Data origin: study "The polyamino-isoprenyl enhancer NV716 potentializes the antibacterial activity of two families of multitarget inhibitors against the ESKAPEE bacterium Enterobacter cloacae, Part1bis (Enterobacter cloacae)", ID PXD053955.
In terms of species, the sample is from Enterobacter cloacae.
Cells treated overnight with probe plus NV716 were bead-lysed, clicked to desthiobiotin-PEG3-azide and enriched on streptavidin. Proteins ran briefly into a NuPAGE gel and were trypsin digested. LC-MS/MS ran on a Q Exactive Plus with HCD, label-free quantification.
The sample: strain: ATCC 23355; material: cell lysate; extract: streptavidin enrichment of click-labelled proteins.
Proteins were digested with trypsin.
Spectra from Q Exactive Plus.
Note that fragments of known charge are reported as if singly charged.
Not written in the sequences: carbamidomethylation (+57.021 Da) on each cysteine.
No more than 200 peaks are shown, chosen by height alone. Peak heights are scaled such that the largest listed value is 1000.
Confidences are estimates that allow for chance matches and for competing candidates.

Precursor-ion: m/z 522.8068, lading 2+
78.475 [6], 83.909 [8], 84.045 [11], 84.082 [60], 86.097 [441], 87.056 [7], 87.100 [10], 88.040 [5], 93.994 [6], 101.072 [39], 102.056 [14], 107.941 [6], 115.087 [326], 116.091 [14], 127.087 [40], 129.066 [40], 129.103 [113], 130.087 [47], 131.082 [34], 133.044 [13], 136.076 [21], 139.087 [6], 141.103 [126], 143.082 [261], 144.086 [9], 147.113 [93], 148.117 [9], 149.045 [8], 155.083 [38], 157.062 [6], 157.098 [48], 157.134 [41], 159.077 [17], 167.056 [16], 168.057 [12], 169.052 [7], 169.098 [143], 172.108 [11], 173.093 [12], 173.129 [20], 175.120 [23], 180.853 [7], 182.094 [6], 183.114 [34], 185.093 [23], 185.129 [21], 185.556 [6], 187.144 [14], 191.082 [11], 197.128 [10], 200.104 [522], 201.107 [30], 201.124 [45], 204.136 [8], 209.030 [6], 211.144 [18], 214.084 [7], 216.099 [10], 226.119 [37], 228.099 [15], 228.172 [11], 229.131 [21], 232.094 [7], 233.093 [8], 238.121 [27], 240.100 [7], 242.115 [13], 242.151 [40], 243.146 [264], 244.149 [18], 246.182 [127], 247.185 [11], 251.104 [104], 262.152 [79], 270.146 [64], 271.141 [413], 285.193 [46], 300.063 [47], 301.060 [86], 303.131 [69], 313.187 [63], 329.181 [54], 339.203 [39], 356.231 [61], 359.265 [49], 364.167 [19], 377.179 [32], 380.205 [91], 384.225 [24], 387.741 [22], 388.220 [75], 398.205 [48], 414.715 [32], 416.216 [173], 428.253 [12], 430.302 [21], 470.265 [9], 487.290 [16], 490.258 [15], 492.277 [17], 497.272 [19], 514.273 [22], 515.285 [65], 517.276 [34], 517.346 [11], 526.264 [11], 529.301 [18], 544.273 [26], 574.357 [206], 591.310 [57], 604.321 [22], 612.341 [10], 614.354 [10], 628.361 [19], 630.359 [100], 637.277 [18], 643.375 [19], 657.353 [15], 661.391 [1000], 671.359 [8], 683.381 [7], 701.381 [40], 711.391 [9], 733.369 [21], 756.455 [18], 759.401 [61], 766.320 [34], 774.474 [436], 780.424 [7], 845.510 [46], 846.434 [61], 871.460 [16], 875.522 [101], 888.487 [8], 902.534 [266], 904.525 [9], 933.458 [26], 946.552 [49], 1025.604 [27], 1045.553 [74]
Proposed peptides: {"AAGAISGSAIVK": "firm, 99%"}
Mods: none | Chemical formula: C45H81N13O15 | Explained intensity: 66% | Protein match: Tryptophan synthase alpha chain (trpA, A0AA42U6T1) | Location: 228-239 | Protein's organism: Enterobacter cloacae | Neutral mass: 1043.599 Da | Stretches of unproven order: G7-S8
Ions assigned: 84.082 is imm K-NH3; 86.097 is imm L/I; 87.100 is imm L/I M+1; 101.072 is int AG-CO; 115.087 is a2+; 116.091 is a2+ M+1; 129.066 is int AG; 129.103 is y1-H2O+; 130.087 is y1-NH3+; 131.082 is int SA-CO; 143.082 is b2+; 144.086 is b2+ M+1; 147.113 is y1+; 148.117 is y1+ M+1; 157.134 is int AI-CO; 159.077 is int SA; 172.108 is a3+; 173.129 is int IS-CO; 182.094 is b3-H2O+; 183.114 is int IS-H2O; 185.129 is int AI; 200.104 is b3+; 201.107 is b3+ M+1; 201.124 is int IS; 214.084 is int SGS-H2O; 216.099 is int GSA; 228.172 is y2-H2O+; 232.094 is int SGS; 242.151 is int GAI; 243.146 is a4+; 244.149 is a4+ M+1; 246.182 is y2+; 247.185 is y2+ M+1; 271.141 is b4+; 303.131 is int SGSA; 313.187 is int AGAI; 329.181 is int GAIS; 356.231 is a5+; 359.265 is y3+; 384.225 is b5+; 387.741 is y8++; 430.302 is y4+; 487.290 is y11++; 574.357 is y6+; 643.375 is y7-H2O+; 661.391 is y7+; 774.474 is y8+; 845.510 is y9+; 902.534 is y10+